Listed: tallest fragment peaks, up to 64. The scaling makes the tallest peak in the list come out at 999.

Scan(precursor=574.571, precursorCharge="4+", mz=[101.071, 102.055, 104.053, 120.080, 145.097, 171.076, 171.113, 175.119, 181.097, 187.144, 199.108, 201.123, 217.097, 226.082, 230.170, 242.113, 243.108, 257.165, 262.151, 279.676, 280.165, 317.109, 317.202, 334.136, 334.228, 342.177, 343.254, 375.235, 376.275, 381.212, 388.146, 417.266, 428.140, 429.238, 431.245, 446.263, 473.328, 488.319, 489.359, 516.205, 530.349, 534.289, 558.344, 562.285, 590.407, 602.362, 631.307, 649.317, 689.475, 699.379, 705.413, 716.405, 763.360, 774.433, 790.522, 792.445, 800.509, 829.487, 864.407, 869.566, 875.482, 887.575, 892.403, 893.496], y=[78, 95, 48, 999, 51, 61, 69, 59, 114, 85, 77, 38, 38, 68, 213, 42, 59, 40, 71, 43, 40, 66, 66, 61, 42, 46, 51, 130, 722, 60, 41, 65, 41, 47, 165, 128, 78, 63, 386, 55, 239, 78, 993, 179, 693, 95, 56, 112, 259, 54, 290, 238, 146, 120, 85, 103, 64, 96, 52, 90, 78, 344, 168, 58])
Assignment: (tmt)-SQIFSTASDNQPTVTIK(tmt) (almost certain)
Theoretical neutral mass: 2294.2524 Da | Bond coverage: 11 of 16 | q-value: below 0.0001
Interpreted peaks:
| m/z | ion |
|---|---|
| 120.08 | imm(F) |
| 558.34 | b3 |
| 376.28 | y1 |
| 590.41 | y3 |
| 489.36 | y2 |
| 887.58 | y6 |
| 705.41 | b4 |
| 689.48 | y4 |
| 530.35 | a3 |
| 230.17 | intact tag |
| 774.43 | b5-H2O |
| 181.10 | int(PT-H2O) |
| 792.45 | b5 |
| 869.57 | y6-H2O |
| 790.52 | y5 |
| 101.07 | imm(Q) |
| 875.48 | b6-H2O |
| 199.11 | int(PT) |
| 171.11 | int(PT-CO) |
| 317.20 | b1 |
| 317.11 | int(SDN) |
| 417.27 | a2 |
| 243.11 | int(NQ) |
| 893.50 | b6 |
| 388.15 | int(ASDN) |
| 201.12 | int(TV) |

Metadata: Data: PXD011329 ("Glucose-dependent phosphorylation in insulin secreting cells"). Material from Rattus norvegicus was analysed. RIPA lysis, TCEP reduction, iodoacetamide alkylation, methanol/chloroform precipitation, trypsin/LysC digestion, TMT10plex labelling and pooling, TiO2 phosphopeptide enrichment; nano RP-LC MS/MS on an LTQ Orbitrap Elite with C18 PepMap columns. Experimental condition: strain: INS-1E; material: cell lysate; medium: Krebs-Ringer bicarbonate HEPES buffer; multiplexed conditions: high glucose 16.7 mM and low glucose 2.5 mM at 5, 30 and 60 min. Proteins were digested with trypsin. Spectra from LTQ Orbitrap Elite.